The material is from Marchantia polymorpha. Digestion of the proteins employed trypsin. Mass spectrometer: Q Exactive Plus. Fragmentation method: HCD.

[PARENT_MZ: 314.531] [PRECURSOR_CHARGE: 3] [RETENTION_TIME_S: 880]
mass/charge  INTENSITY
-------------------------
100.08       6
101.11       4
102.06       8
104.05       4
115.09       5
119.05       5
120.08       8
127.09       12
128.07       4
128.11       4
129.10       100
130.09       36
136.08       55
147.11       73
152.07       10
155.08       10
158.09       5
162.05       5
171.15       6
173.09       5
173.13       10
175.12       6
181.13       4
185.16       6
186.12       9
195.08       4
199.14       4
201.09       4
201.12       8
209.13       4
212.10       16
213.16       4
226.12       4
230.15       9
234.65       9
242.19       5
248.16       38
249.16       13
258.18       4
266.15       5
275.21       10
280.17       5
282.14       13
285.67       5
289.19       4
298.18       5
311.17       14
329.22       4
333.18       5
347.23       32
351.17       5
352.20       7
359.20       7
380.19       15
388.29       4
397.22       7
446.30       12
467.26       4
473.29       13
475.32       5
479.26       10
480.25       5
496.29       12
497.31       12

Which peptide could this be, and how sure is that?
GKPNVVVTK (prob. 99%)

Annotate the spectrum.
[(129.10, "y1-H2O"), (147.11, "y1"), (248.16, "y2"), (130.09, "y1-NH3"), (347.23, "y3"), (380.19, "b4-NH3"), (311.17, "internal PNV"), (496.29, "b5"), (446.30, "y4"), (479.26, "b5-NH3"), (186.12, "b2"), (230.15, "y2-H2O"), (397.22, "b4"), (266.15, "b3-NH3"), (101.11, "imm(K)"), (329.22, "y3-H2O")]

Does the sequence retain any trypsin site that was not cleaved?
No, none.

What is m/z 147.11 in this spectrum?
The peak at m/z 147.11 is the ion y1, which here means the last residue (K), charge 1+.

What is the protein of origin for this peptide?
Uncharacterized protein (AXG93_2912s1090, A0A176WFX6), residues 259 to 267; it is shared, with other genes numbering 1.